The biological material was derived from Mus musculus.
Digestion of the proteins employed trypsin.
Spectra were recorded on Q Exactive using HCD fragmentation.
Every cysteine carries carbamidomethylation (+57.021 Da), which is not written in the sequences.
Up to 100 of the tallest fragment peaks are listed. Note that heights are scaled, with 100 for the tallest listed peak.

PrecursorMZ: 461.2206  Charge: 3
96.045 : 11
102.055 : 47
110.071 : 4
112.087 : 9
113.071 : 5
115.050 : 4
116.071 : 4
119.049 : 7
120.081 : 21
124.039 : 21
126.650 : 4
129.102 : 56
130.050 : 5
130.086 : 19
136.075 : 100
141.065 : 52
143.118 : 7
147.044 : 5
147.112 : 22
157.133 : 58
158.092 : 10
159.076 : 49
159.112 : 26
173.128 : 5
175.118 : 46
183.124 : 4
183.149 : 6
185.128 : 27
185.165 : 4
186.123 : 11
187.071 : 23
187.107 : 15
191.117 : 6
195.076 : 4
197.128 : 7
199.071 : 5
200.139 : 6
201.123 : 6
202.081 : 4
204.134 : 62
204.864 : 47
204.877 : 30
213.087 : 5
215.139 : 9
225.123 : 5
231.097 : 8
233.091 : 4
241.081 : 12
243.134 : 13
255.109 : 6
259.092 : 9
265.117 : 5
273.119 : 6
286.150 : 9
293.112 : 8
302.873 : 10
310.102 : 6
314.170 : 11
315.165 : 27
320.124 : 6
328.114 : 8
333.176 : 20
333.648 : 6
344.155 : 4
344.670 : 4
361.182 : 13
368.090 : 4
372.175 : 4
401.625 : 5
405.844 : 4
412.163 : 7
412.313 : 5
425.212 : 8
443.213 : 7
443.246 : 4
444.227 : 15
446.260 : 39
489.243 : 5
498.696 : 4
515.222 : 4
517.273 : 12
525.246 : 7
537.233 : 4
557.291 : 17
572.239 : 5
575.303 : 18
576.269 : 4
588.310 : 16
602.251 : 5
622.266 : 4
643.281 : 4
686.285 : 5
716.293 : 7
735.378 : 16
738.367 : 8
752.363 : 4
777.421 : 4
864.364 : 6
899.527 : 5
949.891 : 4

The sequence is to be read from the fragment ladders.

With a charge of 3+, the precursor at m/z 461.2206 amounts to 1380.640 Da as a neutral molecule.

y-ion ladder, read starting at the C-terminus, from H2O plus a proton (19.018):
y1 147.112: +128.094 = K
y2 204.134: +57.022 = G
y3 333.176: +129.042 = E
y4 446.260: +113.084 = L/I
y5 575.303: +129.043 = E
y6 738.367: +163.064 = Y
Spacing between the final y ion and MH+: 643.28 = an unread stretch

b series from the N-terminal end, starting value H+ (1.007):
b2 185.128: +184.121 = perhaps A + L/I (order unknown)
b3 314.170: +129.042 = E
b4 443.213: +129.043 = E

Joining the ladders at b 443.213 and y 738.367: 201.07 = perhaps N + S (order unknown)

These steps get as far as <184.121>EE<201.07>YELEGK, leaving the gaps open. L stands for leucine or isoleucine, which have the same mass.

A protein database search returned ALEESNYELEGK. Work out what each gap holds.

184.121 = AL (calculated 184.121)
201.07 = SN (calculated 201.075)
Whole peptide: calculated 1380.641 Da, measured 1380.640.

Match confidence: 99%
What each peak is: 136.075 [imm. Y]; 204.134 [y2]; 157.133 [a2]; 129.102 [y1-H2O]; 102.055 [imm. E]; 446.260 [y4]; 185.128 [b2]; 315.165 [y3-H2O]; 147.112 [y1]; 333.176 [y3]; 130.086 [y1-NH3]; 575.303 [y5]; 557.291 [y5-H2O]; 187.107 [y2-NH3]; 186.123 [y2-H2O]; 314.170 [b3]; 738.367 [y6]; 443.213 [b4]; 372.175 [int LEE]